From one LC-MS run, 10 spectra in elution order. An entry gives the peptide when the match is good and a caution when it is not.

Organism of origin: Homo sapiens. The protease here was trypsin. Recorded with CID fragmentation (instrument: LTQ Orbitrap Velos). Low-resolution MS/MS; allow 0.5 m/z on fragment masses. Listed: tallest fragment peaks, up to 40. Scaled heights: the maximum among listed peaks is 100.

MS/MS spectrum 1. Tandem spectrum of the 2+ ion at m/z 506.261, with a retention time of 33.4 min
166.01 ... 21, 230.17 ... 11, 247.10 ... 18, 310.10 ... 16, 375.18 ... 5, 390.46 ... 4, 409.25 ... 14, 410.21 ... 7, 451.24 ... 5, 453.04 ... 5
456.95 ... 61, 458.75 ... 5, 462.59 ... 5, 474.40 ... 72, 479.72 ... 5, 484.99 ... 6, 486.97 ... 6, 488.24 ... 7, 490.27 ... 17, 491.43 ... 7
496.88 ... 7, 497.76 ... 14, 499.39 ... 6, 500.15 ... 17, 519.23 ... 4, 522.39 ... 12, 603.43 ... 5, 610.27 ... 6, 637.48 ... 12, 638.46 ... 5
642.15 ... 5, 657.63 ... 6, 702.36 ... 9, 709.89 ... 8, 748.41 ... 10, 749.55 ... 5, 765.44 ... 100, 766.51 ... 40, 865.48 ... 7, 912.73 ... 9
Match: VM(+15.99)QDIVYK
ID confidence: 99%
Species: Homo sapiens
Measured neutral mass: 1010.507 Da
Peak identities: 230.17 [b2-17], 247.10 [b2], 310.10 [y2], 375.18 [b3], 409.25 [y3], 456.95 [y7^2+], 490.27 [b4], 491.43 [b4 13C], 522.39 [y4], 603.43 [b5], 637.48 [y5], 638.46 [y5 13C], 702.36 [b6], 748.41 [y6-17], 749.55 [y6-17 13C], 765.44 [y6], 766.51 [y6 13C], 865.48 [b7]

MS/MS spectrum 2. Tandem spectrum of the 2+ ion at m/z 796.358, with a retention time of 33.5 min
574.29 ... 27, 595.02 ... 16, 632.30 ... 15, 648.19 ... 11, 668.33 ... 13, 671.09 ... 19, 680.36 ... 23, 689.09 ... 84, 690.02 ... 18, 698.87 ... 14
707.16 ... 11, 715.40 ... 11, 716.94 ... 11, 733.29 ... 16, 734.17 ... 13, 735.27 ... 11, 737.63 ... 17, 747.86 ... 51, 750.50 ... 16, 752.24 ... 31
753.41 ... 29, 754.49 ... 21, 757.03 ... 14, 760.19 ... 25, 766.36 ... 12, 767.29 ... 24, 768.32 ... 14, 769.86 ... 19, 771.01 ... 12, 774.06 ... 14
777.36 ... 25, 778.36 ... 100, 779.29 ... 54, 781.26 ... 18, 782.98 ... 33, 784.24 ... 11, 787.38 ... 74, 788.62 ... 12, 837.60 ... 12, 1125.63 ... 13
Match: unknown
Measured neutral mass: 1590.701 Da

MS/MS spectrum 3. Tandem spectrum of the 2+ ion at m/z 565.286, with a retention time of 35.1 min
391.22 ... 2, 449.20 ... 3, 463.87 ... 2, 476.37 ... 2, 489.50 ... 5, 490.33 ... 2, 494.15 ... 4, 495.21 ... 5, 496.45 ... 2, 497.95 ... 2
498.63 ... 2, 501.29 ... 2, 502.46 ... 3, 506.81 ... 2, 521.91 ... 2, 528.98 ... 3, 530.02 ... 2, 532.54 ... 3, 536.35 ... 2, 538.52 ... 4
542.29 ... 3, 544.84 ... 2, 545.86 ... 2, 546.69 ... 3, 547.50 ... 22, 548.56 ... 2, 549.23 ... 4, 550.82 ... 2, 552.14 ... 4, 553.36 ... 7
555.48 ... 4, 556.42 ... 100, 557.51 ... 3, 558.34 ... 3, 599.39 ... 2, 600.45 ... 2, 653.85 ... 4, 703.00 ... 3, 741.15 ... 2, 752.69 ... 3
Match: unassigned
Measured neutral mass: 1128.557 Da

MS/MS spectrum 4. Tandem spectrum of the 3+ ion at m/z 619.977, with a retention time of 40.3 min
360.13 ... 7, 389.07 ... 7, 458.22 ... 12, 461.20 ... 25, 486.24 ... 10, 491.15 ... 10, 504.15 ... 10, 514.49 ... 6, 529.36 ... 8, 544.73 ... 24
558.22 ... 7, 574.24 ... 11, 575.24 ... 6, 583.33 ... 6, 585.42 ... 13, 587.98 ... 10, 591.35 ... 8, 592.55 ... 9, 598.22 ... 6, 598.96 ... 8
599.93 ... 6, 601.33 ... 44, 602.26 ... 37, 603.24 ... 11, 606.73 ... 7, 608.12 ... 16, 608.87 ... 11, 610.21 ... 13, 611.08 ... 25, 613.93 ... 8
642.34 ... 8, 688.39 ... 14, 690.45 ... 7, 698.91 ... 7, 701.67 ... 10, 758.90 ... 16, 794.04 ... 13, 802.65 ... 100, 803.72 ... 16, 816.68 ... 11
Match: DESENLLNQARELQAK
ID confidence: 90%
Species: Homo sapiens
Measured neutral mass: 1856.909 Da
Peak identities: 458.22 [b8^2+], 461.20 [b4], 529.36 [y9^2+], 642.34 [y11^2+], 688.39 [b6], 690.45 [y12-18^2+]

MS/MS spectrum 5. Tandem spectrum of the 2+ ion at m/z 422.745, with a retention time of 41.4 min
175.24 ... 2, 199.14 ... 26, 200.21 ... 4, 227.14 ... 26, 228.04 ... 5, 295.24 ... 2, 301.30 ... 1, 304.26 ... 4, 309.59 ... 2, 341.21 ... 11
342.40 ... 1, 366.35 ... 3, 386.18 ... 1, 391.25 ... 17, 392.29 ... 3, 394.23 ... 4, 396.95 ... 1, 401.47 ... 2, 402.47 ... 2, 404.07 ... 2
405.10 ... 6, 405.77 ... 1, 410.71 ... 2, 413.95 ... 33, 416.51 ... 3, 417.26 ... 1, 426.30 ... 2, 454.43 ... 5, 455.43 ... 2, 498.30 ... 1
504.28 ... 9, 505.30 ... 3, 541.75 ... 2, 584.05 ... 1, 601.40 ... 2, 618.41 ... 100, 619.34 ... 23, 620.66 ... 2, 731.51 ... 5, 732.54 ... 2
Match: LLNLSER
ID confidence: 99%
Measured neutral mass: 843.475 Da
Peak identities: 199.14 [a2], 227.14 [b2], 304.26 [y2], 341.21 [b3], 366.35 [y6^2+], 391.25 [y3], 392.29 [y3 13C], 413.95 [p-18^2+], 454.43 [b4], 455.43 [b4 13C], 504.28 [y4], 505.30 [y4 13C], 601.40 [y5-17], 618.41 [y5], 619.34 [y5 13C], 731.51 [y6], 732.54 [y6 13C]

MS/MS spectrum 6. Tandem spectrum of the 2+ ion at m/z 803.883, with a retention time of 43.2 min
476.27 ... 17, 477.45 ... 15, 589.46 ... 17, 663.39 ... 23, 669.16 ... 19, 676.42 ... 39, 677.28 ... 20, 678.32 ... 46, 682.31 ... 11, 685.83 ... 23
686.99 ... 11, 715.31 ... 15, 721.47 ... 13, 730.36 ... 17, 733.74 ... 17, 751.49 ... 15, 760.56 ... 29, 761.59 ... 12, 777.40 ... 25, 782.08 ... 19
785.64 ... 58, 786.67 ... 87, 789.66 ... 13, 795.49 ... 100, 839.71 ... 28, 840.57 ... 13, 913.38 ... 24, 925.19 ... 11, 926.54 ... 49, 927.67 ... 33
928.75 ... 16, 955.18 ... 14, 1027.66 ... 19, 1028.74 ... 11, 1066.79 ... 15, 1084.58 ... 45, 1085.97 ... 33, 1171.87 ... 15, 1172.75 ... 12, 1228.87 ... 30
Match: unknown
Measured neutral mass: 1605.751 Da

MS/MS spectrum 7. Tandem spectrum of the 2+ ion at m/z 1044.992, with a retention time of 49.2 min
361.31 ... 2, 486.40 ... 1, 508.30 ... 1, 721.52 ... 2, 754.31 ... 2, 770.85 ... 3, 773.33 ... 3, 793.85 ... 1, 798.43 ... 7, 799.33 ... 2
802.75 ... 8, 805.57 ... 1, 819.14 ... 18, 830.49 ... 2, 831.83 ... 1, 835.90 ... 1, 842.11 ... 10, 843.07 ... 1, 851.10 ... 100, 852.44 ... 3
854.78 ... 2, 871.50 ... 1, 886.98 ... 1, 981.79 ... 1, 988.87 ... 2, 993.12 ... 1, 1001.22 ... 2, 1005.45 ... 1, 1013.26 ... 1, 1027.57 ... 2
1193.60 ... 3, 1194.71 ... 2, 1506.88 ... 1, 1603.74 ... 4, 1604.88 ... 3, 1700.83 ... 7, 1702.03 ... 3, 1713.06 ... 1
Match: IFGAPPPSESM(+15.99)EGPSLVRDS
ID confidence: 90%
Species: Homo sapiens
Measured neutral mass: 2087.969 Da
Peak identities: 773.33 [y7], 802.75 [y15^2+], 830.49 [y8], 842.11 [y16-18^2+], 851.10 [y16^2+], 1193.60 [y11], 1194.71 [y11 13C], 1603.74 [y15], 1604.88 [y15 13C], 1700.83 [y16]

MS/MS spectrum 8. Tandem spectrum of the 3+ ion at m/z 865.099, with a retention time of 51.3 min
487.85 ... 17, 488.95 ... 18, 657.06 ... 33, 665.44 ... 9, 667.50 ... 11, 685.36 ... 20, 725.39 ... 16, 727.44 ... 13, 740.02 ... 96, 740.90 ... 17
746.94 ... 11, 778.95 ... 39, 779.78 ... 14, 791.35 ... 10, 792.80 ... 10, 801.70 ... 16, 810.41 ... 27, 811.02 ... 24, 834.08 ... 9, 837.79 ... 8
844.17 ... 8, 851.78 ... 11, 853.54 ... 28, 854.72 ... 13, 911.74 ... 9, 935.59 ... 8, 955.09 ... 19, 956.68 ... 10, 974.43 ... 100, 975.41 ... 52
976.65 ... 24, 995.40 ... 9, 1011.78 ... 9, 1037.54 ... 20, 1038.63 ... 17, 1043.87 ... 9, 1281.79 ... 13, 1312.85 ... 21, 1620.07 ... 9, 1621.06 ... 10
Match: KAGSVELPAPSPM(+15.99)PQLPPDTLEM(+15.99)R
ID confidence: 90%
Species: Homo sapiens
Measured neutral mass: 2592.275 Da
Peak identities: 487.85 [y8^2+], 657.06 [y11^2+], 665.44 [y5], 685.36 [b7], 778.95 [y13^2+], 810.41 [b16^2+], 853.54 [b9], 854.72 [b9 13C], 955.09 [y17^2+], 974.43 [y8], 975.41 [y8 13C], 1011.78 [y18^2+], 1037.54 [b11], 1038.63 [b11 13C], 1281.79 [b13]

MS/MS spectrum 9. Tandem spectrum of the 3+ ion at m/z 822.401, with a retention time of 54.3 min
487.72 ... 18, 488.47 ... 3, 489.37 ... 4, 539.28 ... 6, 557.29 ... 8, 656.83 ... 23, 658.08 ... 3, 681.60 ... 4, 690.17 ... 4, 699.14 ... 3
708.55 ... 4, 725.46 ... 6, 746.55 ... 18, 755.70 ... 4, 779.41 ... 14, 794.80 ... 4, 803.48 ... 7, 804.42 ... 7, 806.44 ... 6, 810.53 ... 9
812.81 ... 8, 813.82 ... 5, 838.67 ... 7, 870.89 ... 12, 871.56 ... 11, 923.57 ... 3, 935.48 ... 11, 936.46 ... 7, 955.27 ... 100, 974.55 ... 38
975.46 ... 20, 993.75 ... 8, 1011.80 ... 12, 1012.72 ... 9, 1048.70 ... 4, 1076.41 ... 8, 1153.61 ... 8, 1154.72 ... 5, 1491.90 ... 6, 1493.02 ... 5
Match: AGSVELPAPSPM(+15.99)PQLPPDTLEM(+15.99)R
ID confidence: 90%
Species: Homo sapiens
Measured neutral mass: 2464.181 Da
Peak identities: 487.72 [y8^2+], 539.28 [b6-18], 557.29 [b6], 656.83 [y11^2+], 725.46 [b8], 746.55 [b15^2+], 804.42 [b9-18], 870.89 [y15^2+], 955.27 [y17^2+], 974.55 [y8], 975.46 [y8 13C], 1011.80 [y18^2+], 1153.61 [b12], 1154.72 [b12 13C], 1491.90 [b15], 1493.02 [b15 13C]

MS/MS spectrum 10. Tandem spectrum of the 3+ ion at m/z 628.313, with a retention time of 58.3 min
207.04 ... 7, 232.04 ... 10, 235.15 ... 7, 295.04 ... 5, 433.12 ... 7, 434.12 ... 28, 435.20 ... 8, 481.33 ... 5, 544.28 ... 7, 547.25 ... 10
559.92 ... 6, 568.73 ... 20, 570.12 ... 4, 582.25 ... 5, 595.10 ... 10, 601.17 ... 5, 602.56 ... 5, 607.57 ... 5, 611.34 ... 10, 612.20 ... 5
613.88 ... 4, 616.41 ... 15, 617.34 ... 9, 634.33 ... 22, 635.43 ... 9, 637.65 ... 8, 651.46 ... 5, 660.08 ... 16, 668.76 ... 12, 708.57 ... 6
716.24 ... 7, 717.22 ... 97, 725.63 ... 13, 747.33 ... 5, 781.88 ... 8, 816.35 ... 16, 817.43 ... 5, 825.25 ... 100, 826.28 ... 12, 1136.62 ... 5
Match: SFSEPFGRDLLSISDGR
ID confidence: 99%
Species: Homo sapiens
Measured neutral mass: 1881.917 Da
Peak identities: 207.04 [a2], 232.04 [y2], 235.15 [b2], 433.12 [b4-18], 434.12 [y4], 435.20 [y4 13C], 547.25 [y5], 559.92 [b10-18^2+], 568.73 [b10^2+], 595.10 [y11^2+], 616.41 [b11-18^2+ or y6-18], 634.33 [y6], 635.43 [y6 13C], 660.08 [b12-18^2+ or y12-17^2+], 668.76 [b12^2+ or y12^2+], 717.22 [y13^2+], 725.63 [b13^2+], 747.33 [y7], 781.88 [y14^2+], 816.35 [y15-17^2+ or y15-18^2+], 825.25 [y15^2+], 1136.62 [b10]